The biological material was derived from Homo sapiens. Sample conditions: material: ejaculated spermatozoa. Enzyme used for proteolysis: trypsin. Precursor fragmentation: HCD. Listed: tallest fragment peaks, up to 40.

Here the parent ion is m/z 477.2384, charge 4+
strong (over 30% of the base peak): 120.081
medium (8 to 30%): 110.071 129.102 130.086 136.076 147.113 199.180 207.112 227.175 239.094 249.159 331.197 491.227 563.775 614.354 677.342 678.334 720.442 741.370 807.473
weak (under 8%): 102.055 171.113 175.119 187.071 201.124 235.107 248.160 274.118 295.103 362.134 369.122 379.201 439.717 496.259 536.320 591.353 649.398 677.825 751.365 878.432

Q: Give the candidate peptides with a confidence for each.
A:
1. LGSFFDLTFHHLC[+57.0215]PSK [confident, 99%]

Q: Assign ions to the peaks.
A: 110.071 -> imm H, 120.081 -> imm F, 129.102 -> y1-H2O, 130.086 -> y1-NH3, 147.113 -> y1, 171.113 -> b2, 207.112 -> internal SF-CO, 235.107 -> internal SF, 331.197 -> y3, 439.717 -> y7++, 491.227 -> y4, 563.775 -> y9++, 677.825 -> y11++, 741.370 -> y6, 751.365 -> y12++, 878.432 -> y7

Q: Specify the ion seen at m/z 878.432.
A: Peak m/z 878.432 -> y7: the last 7 residues (HHLCPSK), charge 1+.

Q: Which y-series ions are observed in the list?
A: y1, y3, y4, y6, y7, y9, y11 and y12.